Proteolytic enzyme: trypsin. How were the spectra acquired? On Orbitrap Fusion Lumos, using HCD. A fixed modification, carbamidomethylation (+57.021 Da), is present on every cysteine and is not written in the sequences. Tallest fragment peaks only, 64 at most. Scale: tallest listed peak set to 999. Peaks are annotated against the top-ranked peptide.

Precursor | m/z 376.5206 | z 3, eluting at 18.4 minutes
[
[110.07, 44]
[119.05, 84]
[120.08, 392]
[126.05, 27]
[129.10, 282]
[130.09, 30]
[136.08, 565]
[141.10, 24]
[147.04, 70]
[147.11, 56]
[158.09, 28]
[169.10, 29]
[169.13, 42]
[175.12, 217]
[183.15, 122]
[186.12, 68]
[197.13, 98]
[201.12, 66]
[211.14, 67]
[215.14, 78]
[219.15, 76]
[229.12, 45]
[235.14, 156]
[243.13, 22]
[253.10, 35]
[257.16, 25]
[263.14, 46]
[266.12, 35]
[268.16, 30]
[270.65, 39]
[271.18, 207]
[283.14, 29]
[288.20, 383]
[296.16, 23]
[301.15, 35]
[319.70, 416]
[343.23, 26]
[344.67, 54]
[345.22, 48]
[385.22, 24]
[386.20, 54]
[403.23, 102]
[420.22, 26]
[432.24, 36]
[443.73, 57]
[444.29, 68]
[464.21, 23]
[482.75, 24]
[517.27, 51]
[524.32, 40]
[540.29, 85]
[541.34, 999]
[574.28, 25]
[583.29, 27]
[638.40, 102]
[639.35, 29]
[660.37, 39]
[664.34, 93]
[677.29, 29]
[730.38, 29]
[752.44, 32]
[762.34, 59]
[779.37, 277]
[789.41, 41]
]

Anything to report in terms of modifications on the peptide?
Nope.

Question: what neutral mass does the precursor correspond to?
In daltons, 1126.540, from (m/z − 1.00728) × 3.

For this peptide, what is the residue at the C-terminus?
Arginine, i.e. R.

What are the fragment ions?
175.12 y1; 288.20 y2; 403.23 y3; 517.27 y4; 664.34 y5; 779.37 y6; 482.75 y8 2+; 464.21 b4; 158.09 y1-NH3; 271.18 y2-NH3; 385.22 y3-H2O; 386.20 y3-NH3; 762.34 y6-NH3; 301.15 internal GKD; 120.08 imm(F); 136.08 imm(Y)

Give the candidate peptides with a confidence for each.
YGKDFNDIR, 99%
Probable co-eluting peptide: IPPVAVR/2 at m/z 376.24, with 211.14 b2; 345.22 y3; 444.29 y4; 541.34 y5; 638.40 y6